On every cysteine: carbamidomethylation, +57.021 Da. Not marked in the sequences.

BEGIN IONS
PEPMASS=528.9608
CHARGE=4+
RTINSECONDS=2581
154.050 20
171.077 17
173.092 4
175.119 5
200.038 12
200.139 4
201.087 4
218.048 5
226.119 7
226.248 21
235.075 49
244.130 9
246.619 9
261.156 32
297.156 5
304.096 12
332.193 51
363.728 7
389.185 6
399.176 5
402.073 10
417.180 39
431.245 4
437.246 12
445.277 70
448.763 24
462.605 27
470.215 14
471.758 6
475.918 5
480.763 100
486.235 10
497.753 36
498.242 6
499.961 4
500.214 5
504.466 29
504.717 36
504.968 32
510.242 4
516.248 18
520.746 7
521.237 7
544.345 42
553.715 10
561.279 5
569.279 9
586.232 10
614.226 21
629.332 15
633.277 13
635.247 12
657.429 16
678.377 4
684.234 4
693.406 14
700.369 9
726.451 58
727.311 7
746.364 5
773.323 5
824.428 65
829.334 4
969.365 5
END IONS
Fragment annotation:
y1 +R	175.119
y10^2	684.234
b4	399.176
b5 +A	470.215
b6 +Y	633.277
b7 +I	746.364
y4-98	510.242
y8-98	969.365
y9-98^2	553.715
y10-98^2	635.247
y12-98^2	773.323
prec-98^4	504.466
prec-98^4 iso1	504.717
prec-98^4 iso2	504.968
Match: HGGFAYIYHDNDDES(ph)HR (90%)
Calculated mass: 2111.8123 Da
Share of listed intensity explained: 16%
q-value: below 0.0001
Neutral mass: 2111.814 Da

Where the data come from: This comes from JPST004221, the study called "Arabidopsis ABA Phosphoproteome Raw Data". Sample origin: Arabidopsis thaliana. The sample: strain: Col-0; genotype: wild type; material: root; treatment: abscisic acid (ABA); dose: 50 µM; time: 0 min; extract: phosphopeptide enrichment (HAMMOC). For digestion, trypsin was used. Recorded with HCD fragmentation (instrument: Q Exactive).